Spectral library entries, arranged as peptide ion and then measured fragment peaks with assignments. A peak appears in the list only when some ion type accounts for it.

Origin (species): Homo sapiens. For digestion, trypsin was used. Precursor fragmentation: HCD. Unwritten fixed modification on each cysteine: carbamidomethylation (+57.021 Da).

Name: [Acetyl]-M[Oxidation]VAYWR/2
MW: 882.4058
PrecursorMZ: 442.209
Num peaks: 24
136.075 6 immonium Y
143.118 3 int VA-CO
158.092 3 y1-NH3
159.093 6 immonium W
162.058 10 a1
171.112 3 int VA
175.118 15 y1
190.053 91 b1
261.126 2 a2
289.121 12 b2
296.161 2 b3-CH4SO
322.153 2 int YW-CO
334.174 3 int VAY
344.171 12 y2-NH3
350.148 3 int YW
360.158 3 b3
361.197 8 y2
410.210 14 precursor-CH4SO²⁺
507.234 6 y3-NH3
524.260 29 y3
578.274 2 y4-NH3
595.297 59 y4
677.339 3 y5-NH3
694.365 100 y5
Chance of being right: 99%

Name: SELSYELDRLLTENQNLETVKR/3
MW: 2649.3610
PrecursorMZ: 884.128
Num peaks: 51
102.055 5 immonium E
136.076 10 immonium Y
175.119 26 y1
189.087 42 a2
201.123 9 int LS
217.081 100 b2
303.214 5 y2
312.155 5 b3-H2O
330.165 20 b3
399.186 13 b4-H2O
402.282 4 y3
417.197 10 b4
485.771 5 y8-NH3²⁺
503.330 12 y4
547.261 6 b9²⁺
551.301 6 y9²⁺
562.250 4 b5-H2O
615.825 4 y10²⁺
632.372 19 y5
666.350 6 y11²⁺
745.459 13 y6
812.102 9 y20³⁺
842.474 4 y7-NH3
848.969 4 y14-NH3²⁺
857.485 13 y14²⁺
859.498 25 y7
878.450 6 precursor-NH3³⁺
906.486 4 y15-NH3²⁺
914.996 12 y15²⁺
963.022 6 y16-NH3²⁺
970.526 5 y8-NH3
971.537 24 y16²⁺
987.561 8 y8
1027.051 4 y17-H2O²⁺
1027.548 13 y17-NH3²⁺
1036.060 31 y17²⁺
1084.573 5 y9-NH3
1093.516 8 b9
1101.598 14 y9
1109.080 10 y18-NH3²⁺
1117.591 40 y18²⁺
1152.105 5 y19-H2O²⁺
1152.594 19 y19-NH3²⁺
1161.107 62 y19²⁺
1206.602 9 b10
1208.636 4 y20-H2O²⁺
1209.138 10 y20-NH3²⁺
1217.653 25 y20²⁺
1230.638 7 y10
1319.685 10 b11
1331.692 10 y11
Chance of being right: 99%

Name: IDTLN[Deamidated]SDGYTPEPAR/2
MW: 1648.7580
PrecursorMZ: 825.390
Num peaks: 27
102.055 16 immonium E
112.087 9 immonium R-NH3
136.076 82 immonium Y
141.102 16 int PA-CO
158.092 15 y1-NH3
169.097 9 int PA
175.119 91 y1
187.144 62 int TL-CO
197.128 18 int TL-H2O
201.123 36 a2
215.138 34 int TL
217.082 31 int DT
227.101 14 int PE
229.118 88 b2
312.155 68 b3-H2O
326.181 27 y3-NH3
330.165 80 b3
343.208 74 y3
552.277 15 y5-NH3
569.305 99 y5
670.355 53 y6
833.420 26 y7
890.434 100 y8
1005.461 34 y9
1092.491 61 y10
1207.519 79 y11
1320.604 8 y12
Chance of being right: 99%

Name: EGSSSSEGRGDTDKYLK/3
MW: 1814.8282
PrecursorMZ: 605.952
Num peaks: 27
102.056 17 a1
129.103 36 y1-H2O
130.087 10 y1-NH3
136.076 11 immonium Y
147.077 24 int SS-CO
147.113 21 y1
157.061 25 int SS-H2O
159.077 9 a2
169.061 25 b2-H2O
175.071 9 int SS
187.072 20 b2
256.094 23 b3-H2O
260.196 16 y2
423.260 14 y3
551.356 15 y4
576.803 36 y10²⁺
599.951 30 precursor-H2O³⁺
641.326 30 y11²⁺
675.838 10 y12-H2O²⁺
684.841 100 y12²⁺
719.352 13 y13-H2O²⁺
719.852 14 y13-H2O²⁺ iso1
728.356 90 y13²⁺
762.868 10 y14-H2O²⁺
771.876 46 y14²⁺
815.388 22 y15²⁺
843.898 22 y16²⁺
Chance of being right: 99%

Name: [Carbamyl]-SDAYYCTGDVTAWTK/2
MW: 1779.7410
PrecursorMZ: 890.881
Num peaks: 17
136.076 19 immonium Y
147.113 6 y1
228.062 26 b2-H2O
246.072 20 b2
248.161 23 y2
289.115 21 a3
317.110 100 b3
434.241 19 y3
480.175 25 b4
505.278 7 y4
606.326 15 y5
643.240 4 b5
820.420 6 y7
877.444 15 y8
978.491 21 y9
1138.520 20 y10
1301.574 25 y11
Chance of being right: 99%